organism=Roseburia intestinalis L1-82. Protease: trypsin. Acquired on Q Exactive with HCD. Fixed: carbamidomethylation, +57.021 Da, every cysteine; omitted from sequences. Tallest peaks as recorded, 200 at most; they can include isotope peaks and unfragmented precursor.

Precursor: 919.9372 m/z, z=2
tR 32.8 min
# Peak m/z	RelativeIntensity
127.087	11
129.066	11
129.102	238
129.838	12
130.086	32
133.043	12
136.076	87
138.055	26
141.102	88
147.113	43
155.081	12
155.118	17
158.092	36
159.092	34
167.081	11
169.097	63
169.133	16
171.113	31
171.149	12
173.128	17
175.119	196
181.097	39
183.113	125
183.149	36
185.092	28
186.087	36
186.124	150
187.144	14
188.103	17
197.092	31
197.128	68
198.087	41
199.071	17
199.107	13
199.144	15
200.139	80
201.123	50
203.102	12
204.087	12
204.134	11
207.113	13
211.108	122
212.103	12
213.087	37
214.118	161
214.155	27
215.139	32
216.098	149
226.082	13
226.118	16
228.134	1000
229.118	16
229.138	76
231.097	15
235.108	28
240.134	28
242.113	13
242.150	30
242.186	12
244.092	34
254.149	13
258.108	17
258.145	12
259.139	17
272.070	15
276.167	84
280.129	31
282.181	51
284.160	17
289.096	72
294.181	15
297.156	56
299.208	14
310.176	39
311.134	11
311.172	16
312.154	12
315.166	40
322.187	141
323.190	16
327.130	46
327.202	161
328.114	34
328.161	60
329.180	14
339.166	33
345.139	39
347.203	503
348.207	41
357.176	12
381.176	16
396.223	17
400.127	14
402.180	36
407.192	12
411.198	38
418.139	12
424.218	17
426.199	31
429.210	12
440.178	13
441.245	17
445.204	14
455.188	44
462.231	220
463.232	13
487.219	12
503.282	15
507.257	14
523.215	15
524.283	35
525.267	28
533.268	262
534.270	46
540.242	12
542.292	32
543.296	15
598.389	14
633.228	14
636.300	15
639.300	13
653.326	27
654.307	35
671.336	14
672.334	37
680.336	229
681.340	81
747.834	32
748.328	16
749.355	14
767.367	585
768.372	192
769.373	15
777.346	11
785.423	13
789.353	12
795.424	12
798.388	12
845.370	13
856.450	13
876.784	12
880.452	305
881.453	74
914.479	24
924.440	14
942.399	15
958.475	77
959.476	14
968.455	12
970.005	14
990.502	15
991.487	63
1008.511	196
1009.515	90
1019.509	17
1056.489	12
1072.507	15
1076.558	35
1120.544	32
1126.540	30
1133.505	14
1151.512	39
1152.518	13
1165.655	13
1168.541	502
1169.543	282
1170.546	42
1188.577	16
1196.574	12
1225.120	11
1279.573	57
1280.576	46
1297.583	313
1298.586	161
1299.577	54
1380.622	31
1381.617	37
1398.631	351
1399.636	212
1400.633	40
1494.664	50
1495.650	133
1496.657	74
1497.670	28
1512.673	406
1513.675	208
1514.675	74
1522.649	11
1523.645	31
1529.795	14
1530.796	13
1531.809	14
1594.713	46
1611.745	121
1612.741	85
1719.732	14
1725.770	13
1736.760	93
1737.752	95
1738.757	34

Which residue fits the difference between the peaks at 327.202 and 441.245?
Peak-to-peak difference 114.043; matches asparagine (N), residue mass 114.043.

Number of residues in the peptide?
Residues: 16.

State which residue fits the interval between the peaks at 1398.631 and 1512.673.
Observed 114.042, residue mass 114.043, matched to asparagine (N).

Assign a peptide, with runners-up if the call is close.
INVNTECQLSFADATR
Certainty: 0.99

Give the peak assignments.
133.043: immonium C(cam)
158.092: y1-NH3
173.128: internal LS-CO
175.119: y1
183.113: internal LS-H2O
186.124: internal NV-CO
188.103: internal NT-CO
198.087: internal NT-H2O
200.139: a2
201.123: internal LS
203.102: internal TE-CO
207.113: internal SF-CO
211.108: b2-NH3
213.087: internal TE-H2O
214.118: internal NV
214.155: internal QL-CO
216.098: internal NT
228.134: b2
229.138: b2 M+1
231.097: internal TE
235.108: internal SF
242.150: internal QL
258.108: internal ADA
259.139: y2-NH3
276.167: y2
289.096: internal CQ
297.156: internal VNT-H2O
299.208: a3
310.176: b3-NH3
311.172: internal QLS-H2O
315.166: internal VNT
327.130: internal NTE-H2O
327.202: b3
328.161: internal NVN
329.180: internal QLS
345.139: internal NTE
347.203: y3
348.207: y3 M+1
400.127: internal ECQ-H2O
402.180: internal CQL
418.139: internal ECQ
424.218: b4-NH3
429.210: internal NVNT
441.245: b4
445.204: y4-NH3
462.231: y4
463.232: y4 M+1
524.283: b5-H2O
525.267: b5-NH3
533.268: y5
534.270: y5 M+1
542.292: b5
543.296: b5 M+1
653.326: b6-H2O
654.307: b6-NH3
671.336: b6
680.336: y6
681.340: y6 M+1
747.834: y13-H2O^2
749.355: y7-H2O
767.367: y7
768.372: y7 M+1
769.373: y7 M+2
880.452: y8
881.453: y8 M+1
942.399: b8-NH3
990.502: y9-H2O
991.487: y9-NH3
1008.511: y9
1009.515: y9 M+1
1072.507: b9
1151.512: y10-NH3
1152.518: y10-NH3 M+1
1168.541: y10
1169.543: y10 M+1
1170.546: y10 M+2
1279.573: y11-H2O
1280.576: y11-H2O M+1
1297.583: y11
1298.586: y11 M+1
1380.622: y12-H2O
1381.617: y12-H2O M+1
1398.631: y12
1399.636: y12 M+1
1400.633: y12 M+2
1494.664: y13-H2O
1495.650: y13-NH3
1496.657: y13-NH3 M+1
1497.670: y13-NH3 M+2
1512.673: y13
1513.675: y13 M+1
1514.675: y13 M+2
1594.713: y14-NH3
1611.745: y14
1612.741: y14 M+1
1725.770: y15

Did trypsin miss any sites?
None present.

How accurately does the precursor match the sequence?
Taking 919.9387 as the calculated m/z, the error equals -1.6 ppm.